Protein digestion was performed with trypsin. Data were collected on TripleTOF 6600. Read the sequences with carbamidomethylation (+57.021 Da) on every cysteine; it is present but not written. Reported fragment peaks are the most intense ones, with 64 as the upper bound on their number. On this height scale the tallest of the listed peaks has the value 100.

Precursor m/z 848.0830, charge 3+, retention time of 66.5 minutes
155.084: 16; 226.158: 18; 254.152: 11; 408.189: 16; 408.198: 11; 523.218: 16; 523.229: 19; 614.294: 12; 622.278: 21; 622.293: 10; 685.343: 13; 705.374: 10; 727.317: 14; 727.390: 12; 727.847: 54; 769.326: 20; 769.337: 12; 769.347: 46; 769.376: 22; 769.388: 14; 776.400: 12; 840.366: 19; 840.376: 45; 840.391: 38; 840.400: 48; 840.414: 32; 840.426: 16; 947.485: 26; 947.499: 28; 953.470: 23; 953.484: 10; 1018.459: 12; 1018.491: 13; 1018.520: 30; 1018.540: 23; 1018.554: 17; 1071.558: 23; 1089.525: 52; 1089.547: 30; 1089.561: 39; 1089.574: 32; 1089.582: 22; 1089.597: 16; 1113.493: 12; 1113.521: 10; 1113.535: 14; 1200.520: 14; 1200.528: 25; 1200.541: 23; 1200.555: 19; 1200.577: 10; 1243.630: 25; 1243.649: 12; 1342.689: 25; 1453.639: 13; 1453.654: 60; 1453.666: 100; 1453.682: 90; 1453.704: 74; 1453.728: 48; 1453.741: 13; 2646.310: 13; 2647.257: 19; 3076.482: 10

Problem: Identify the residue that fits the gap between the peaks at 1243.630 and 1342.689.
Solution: The separation is 99.059, consistent with valine (V) at residue mass 99.068.

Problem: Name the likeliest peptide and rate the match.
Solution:
  IYGANSLVEAAPGVSCLAFVDGGM[+15.9949]K - secure

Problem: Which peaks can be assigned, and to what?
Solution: 408.189 = y4; 523.218 = y5; 622.293 = y6; 769.347 = y7; 840.391 = y8; 953.470 = y9; 1113.493 = y10; 1200.541 = y11; 1453.682 = y14; 947.485 = b9; 1018.520 = b10; 1089.561 = b11; 1243.630 = b13; 1342.689 = b14; 1071.558 = b11-H2O; 254.152 = internal PGV; 614.294 = internal PGVSCL

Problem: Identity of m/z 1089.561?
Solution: Peak at m/z 1089.561, assigned b11: the first 11 residues (IYGANSLVEAA), charge 1+.

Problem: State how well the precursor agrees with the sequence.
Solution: m/z calculated: 848.0821. Resulting error: +1.1 ppm.